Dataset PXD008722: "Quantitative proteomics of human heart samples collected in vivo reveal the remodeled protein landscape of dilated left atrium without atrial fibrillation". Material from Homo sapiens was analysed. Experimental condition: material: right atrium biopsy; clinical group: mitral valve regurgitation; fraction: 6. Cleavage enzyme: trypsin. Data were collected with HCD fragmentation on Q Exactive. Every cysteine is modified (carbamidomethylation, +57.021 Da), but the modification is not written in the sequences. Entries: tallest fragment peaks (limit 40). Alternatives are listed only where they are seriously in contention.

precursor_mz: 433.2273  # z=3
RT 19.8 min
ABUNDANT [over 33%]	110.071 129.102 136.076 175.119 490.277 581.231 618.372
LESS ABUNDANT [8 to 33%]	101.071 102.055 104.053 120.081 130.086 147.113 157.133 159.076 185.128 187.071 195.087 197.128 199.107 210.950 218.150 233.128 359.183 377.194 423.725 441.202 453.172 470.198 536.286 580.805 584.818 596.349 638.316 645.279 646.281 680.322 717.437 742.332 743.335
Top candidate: HGEEQVKIW[Oxidation]R - fairly high
PTMs: oxidation on W9
Molecular formula: C57H88N18O17
Calculated mass: 1296.6575 Da
Precursor mass error: +2.0 ppm
Cleavages seen: 8 of 9
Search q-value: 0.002
Protein: Phosphoglycerate mutase 2 (PGAM2, P15259)
Position in protein: 107-116
Organism: Homo sapiens
Measured neutral mass: 1296.660 Da
Peak identities: y1 = 175.12 | y2 = 377.19 | y3 = 490.28 | y4 = 618.37 | y5 = 717.44 | y9^2 = 580.81 | b2 = 195.09 | b4 = 453.17 | b5 = 581.23 | y2-18 = 359.18 | imm Q = 101.07 | imm E = 102.06 | imm H = 110.07